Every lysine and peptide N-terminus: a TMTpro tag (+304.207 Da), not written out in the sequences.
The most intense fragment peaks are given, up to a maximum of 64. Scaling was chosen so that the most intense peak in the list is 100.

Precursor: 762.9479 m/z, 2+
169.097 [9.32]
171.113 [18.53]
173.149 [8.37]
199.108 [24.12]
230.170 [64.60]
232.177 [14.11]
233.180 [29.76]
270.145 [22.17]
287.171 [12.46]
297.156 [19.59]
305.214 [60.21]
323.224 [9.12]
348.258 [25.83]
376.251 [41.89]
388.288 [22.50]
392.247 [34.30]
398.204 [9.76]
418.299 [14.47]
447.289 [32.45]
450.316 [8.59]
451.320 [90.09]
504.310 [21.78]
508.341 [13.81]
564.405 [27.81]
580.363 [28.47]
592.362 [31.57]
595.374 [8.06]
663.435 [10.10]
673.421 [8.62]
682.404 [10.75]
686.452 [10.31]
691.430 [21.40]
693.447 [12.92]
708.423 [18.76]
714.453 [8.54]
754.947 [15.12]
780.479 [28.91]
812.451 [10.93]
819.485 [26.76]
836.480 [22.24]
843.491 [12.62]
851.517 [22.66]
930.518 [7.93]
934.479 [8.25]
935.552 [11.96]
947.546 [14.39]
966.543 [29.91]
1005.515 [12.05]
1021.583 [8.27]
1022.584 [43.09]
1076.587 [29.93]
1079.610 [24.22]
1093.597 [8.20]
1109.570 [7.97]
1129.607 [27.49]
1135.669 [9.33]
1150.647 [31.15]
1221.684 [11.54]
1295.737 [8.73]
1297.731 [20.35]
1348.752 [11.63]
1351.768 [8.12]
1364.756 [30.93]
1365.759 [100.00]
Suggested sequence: AAGPLESSGK
Assignment confidence: almost certain
Modified residues: only the fixed ones
Calculated monoisotopic mass: 1523.8805 Da
Intensity explained: 25%
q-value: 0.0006
Protein: Ribosome-binding protein 1 (Rrbp1, Q99PL5)
Position in protein: 1529-1538
Taxon: Mus musculus
Measured neutral mass: 1523.881 Da
Order not shown by the fragments: P4-L5
Fragment assignments:
tag ion 305.214
a1 348.258
b1 376.251
b2 447.289
y1 451.320
b3 504.310
y2 508.341
y3 595.374
y4 682.404
a5 686.452
b5 714.453
b6 843.491
b7 930.518
y7 1021.583

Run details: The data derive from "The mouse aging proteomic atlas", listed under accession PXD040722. Origin (species): Mus musculus. Sample conditions: strain: C57BL/6J; genotype: wild type; mixed in run: ages 6, 15, 24 and 30 months. The protease used was trypsin. Tandem mass spectra were obtained on Orbitrap Fusion Lumos.